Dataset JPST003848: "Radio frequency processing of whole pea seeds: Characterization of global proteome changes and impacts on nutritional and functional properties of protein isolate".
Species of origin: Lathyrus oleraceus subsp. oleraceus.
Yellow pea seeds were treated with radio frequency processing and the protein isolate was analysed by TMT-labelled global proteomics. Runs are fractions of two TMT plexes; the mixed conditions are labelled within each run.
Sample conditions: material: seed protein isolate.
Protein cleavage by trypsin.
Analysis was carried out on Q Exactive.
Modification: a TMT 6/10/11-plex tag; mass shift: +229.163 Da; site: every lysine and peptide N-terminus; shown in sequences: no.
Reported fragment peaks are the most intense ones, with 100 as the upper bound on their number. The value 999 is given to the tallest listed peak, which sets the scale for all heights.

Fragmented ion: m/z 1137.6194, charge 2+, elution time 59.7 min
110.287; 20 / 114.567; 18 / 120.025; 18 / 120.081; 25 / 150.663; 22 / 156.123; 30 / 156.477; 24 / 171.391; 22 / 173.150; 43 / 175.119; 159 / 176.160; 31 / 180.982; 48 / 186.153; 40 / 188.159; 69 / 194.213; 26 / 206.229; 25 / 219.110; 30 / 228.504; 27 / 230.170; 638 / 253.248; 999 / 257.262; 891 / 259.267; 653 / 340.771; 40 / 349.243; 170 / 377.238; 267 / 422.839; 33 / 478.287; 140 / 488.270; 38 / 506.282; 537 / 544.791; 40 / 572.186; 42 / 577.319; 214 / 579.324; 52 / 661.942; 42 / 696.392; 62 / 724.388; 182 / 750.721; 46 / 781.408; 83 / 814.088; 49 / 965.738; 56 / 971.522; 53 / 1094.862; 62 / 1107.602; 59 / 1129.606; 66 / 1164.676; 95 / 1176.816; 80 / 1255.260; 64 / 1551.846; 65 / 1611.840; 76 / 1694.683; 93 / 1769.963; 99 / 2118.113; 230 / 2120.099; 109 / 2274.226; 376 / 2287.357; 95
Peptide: FEAFGLSENKNQYLR
Assignment confidence: 99%
Modifications: only the fixed ones
Elemental formula: C98[13C]8H162N24[15N]2O29
Error: +1.4 ppm
Intensity explained: 40%
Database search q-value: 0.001
Peaks accounted for: 175.12 y1; 579.32 y4; 1164.68 y7; 377.24 b1; 506.28 b2; 577.32 b3; 724.39 b4; 781.41 b5; 488.27 b2-H2O; 349.24 a1; 478.29 a2; 696.39 a4; 2274.23 p; 120.08 imm. F; 230.17 whole tag